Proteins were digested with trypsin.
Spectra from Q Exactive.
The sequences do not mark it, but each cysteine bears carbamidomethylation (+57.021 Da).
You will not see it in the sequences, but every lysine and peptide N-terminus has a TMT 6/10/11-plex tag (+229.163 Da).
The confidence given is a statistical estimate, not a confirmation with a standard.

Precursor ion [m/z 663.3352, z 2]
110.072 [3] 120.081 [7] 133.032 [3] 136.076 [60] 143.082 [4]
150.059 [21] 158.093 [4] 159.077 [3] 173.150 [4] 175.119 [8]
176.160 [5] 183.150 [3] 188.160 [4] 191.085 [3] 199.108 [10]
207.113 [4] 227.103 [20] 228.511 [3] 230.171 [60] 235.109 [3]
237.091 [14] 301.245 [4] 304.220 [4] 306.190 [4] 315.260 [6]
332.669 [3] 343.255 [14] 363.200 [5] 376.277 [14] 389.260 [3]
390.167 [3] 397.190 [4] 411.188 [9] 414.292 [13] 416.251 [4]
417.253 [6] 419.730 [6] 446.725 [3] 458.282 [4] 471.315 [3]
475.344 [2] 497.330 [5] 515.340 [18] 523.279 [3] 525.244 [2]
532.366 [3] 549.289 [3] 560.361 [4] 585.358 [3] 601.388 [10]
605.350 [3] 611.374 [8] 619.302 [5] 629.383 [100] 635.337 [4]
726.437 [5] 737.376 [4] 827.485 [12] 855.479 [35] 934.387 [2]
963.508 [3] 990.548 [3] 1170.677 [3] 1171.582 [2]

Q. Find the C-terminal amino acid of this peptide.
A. Methionine, i.e. M.

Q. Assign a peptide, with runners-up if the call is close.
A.
  IATNPEYASM | 99%

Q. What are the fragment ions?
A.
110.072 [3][n/a] 120.081 [7][n/a] 133.032 [3][n/a] 136.076 [60][immonium Y] 143.082 [4][n/a]
150.059 [21][y(1)] 158.093 [4][n/a] 159.077 [3][internal AS] 173.150 [4][n/a] 175.119 [8][n/a]
176.160 [5][n/a] 183.150 [3][n/a] 188.160 [4][n/a] 191.085 [3][n/a] 199.108 [10][internal PE-CO]
207.113 [4][internal YA-CO] 227.103 [20][internal PE] 228.511 [3][n/a] 230.171 [60][whole tag] 235.109 [3][internal YA]
237.091 [14][y(2)] 301.245 [4][n/a] 304.220 [4][n/a] 306.190 [4][n/a] 315.260 [6][a(1)]
332.669 [3][n/a] 343.255 [14][b(1)] 363.200 [5][n/a] 376.277 [14][n/a] 389.260 [3][n/a]
390.167 [3][internal PEY] 397.190 [4][n/a] 411.188 [9][n/a] 414.292 [13][b(2)] 416.251 [4][n/a]
417.253 [6][n/a] 419.730 [6][n/a] 446.725 [3][n/a] 458.282 [4][n/a] 471.315 [3][n/a]
475.344 [2][n/a] 497.330 [5][b(3)-H2O] 515.340 [18][b(3)] 523.279 [3][n/a] 525.244 [2][n/a]
532.366 [3][n/a] 549.289 [3][n/a] 560.361 [4][n/a] 585.358 [3][n/a] 601.388 [10][a(4)]
605.350 [3][n/a] 611.374 [8][b(4)-H2O] 619.302 [5][n/a] 629.383 [100][b(4)] 635.337 [4][n/a]
726.437 [5][b(5)] 737.376 [4][n/a] 827.485 [12][a(6)] 855.479 [35][b(6)] 934.387 [2][n/a]
963.508 [3][n/a] 990.548 [3][n/a] 1170.677 [3][n/a] 1171.582 [2][n/a]

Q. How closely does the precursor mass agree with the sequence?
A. Computed m/z 663.3341, giving +1.7 ppm error.

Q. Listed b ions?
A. b1, b2, b3, b4, b5 and b6.

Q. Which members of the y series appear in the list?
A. y1 and y2.